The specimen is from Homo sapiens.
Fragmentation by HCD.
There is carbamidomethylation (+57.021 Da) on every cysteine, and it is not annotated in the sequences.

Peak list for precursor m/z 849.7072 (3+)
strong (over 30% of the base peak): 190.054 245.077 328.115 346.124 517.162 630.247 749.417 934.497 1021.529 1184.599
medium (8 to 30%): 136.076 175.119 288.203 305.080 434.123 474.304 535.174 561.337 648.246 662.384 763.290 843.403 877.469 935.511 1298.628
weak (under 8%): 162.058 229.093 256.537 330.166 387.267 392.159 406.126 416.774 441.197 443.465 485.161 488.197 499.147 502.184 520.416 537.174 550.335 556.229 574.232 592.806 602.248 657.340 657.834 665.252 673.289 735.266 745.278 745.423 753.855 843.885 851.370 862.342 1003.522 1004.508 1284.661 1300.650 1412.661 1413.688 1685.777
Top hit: [Acetyl]-M[Oxidation]DETIDVGSENNYSGQSTSSVIR
Certainty: 99%
Bond coverage: 20 of 22; Protein: Hairy/enhancer-of-split related with YRPW motif protein 2 (HEY2, Q9UBP5); Species: Homo sapiens; Measured neutral mass: 2546.100 Da; Order not shown by the fragments: G8-E10
Fragment assignments:
136.08  Imm-Y
162.06  a1+
175.12  y1+
190.05  b1+
229.09  internal NN
245.08  internal DE
288.20  y2+
305.08  b2+
328.12  internal DET-H2O
330.17  internal TID
346.12  internal DET
387.27  y3+
392.16  internal NNY
406.13  a3+
434.12  b3+
474.30  y4+
517.16  b4-H2O+
535.17  b4+
561.34  y5+
592.81  y11++
630.25  b5-H2O+
648.25  b5+
662.38  y6+
745.28  b6-H2O+
749.42  y7+
763.29  b6+
843.40  y16++
862.34  b7+
877.47  y8+
934.50  y9+
1003.52  y10-H2O+
1004.51  y10-NH3+
1021.53  y10+
1184.60  y11+
1298.63  y12+
1412.66  y13+
1685.78  y16+